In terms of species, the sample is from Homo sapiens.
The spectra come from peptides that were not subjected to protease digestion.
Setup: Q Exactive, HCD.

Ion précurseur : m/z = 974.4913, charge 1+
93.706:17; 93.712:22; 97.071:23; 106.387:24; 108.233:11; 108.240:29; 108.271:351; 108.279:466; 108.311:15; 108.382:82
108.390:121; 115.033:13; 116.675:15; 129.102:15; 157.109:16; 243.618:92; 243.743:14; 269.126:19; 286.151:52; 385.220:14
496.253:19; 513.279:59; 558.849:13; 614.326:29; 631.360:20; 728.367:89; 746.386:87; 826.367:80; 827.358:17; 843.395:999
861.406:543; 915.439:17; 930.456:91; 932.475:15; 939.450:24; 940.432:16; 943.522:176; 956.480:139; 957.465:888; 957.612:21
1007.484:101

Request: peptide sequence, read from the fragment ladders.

Precursor neutral mass is 973.484 Da (m/z 974.4913, charge state 1+).

b-ion series, N-terminus onward, starting at 1.007 (a proton):
b2 286.151: +285.144 = a mass that would fit E + R, or V + W
b3 385.220: +99.069 = V
b4 513.279: +128.059 = Q
b5 614.326: +101.047 = T
b6 728.367: +114.041 = N
b7 843.395: +115.028 = D
Step from the last b ion to MH+ less water: 113.09 = L/I

What the steps support is {285.144}VQTNDL; they leave the rest open. Mass does not tell L from I, so L stands for either.

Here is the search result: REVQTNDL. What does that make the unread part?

RE weighs 285.144, for the gap of 285.144.
The peptide's calculated mass is 973.483 Da.

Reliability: high
Fragment matches: b2 (286.151) | b3 (385.220) | b4-NH3 (496.253) | b4 (513.279) | b5 (614.326) | b6 (728.367) | b7-NH3 (826.367) | b7 (843.395) | precursor-H2O (956.480) | precursor-NH3 (957.465)